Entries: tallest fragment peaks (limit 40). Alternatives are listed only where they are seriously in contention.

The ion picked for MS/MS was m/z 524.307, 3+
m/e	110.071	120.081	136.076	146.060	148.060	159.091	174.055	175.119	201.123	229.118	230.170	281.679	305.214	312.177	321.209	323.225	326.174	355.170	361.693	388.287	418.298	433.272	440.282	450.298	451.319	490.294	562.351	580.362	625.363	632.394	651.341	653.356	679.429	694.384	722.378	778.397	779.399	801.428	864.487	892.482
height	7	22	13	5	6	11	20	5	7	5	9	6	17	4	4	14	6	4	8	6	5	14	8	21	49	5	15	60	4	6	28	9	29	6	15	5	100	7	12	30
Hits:
  [TMTpro]-QW[Dioxidation]AGLVEK[TMTpro]	90%
Mods: a TMTpro tag on the N-terminus, dioxidation on W2 and a TMTpro tag on K8 | Chemical formula: C59[13C]14H117N13[15N]4O20 | Calculated monoisotopic mass: 1569.9012 Da | Bonds covered: 7 of 7 | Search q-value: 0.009 | Protein: Apolipoprotein E (APOE, P02649) | Position in protein: 293-300 | Organism: Homo sapiens | Observed mass: 1569.899 Da
Annotated peaks: 159.091 -> Imm-W | 201.123 -> int(VE-CO) | 229.118 -> int(VE) | 281.679 -> y2-H2O^2 | 305.214 -> whole tag | 433.272 -> b1 | 451.319 -> y1 | 562.351 -> y2-H2O | 580.362 -> y2 | 651.341 -> b2 | 679.429 -> y3 | 694.384 -> a3 | 722.378 -> b3 | 779.399 -> b4 | 864.487 -> a5 | 892.482 -> b5

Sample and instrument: Species of origin: Homo sapiens. Enzymatic digestion was performed using trypsin. Instrument = Orbitrap Exploris 480; fragmentation = HCD.